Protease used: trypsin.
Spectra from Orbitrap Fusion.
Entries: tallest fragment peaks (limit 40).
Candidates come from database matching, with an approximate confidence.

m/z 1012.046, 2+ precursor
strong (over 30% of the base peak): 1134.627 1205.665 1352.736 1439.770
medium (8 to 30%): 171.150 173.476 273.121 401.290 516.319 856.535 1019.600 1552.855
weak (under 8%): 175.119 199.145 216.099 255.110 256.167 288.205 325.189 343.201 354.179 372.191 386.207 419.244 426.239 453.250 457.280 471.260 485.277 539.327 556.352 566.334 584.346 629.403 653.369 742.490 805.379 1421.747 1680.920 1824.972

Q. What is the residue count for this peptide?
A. Residues: 18.

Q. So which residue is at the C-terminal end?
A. Arginine (R).

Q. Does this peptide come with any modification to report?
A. Modifications to report: none.

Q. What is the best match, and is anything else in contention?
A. VVGSQISFADYNLLDLLR - 99%

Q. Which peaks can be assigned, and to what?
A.
171.150	a2+
175.119	y1+
199.145	b2+
216.099	internal SQ
255.110	internal GSQ-H2O
256.167	b3+
273.121	internal GSQ
288.205	y2+
325.189	b4-H2O+
343.201	b4+
372.191	internal VGSQ
386.207	internal GSQI
401.290	y3+
453.250	b5-H2O+
471.260	b5+
516.319	y4+
556.352	a6+
566.334	b6-H2O+
584.346	b6+
629.403	y5+
653.369	b7-H2O+
742.490	y6+
856.535	y7+
1019.600	y8+
1134.627	y9+
1205.665	y10+
1352.736	y11+
1421.747	y12-H2O+
1439.770	y12+
1552.855	y13+
1680.920	y14+
1824.972	y16+

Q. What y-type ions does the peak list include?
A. y1, y2, y3, y4, y5, y6, y7, y8, y9, y10, y11, y12, y13, y14 and y16.

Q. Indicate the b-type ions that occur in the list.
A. b2, b3, b4, b5 and b6.

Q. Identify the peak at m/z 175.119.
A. m/z 175.119 is identified as y1+, representing the last residue (R), charge 1+.

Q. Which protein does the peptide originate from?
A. Glutathione S-transferase P (GSTP1, P80031), residues 141 to 158; the same sequence is also encoded elsewhere (other genes: 2).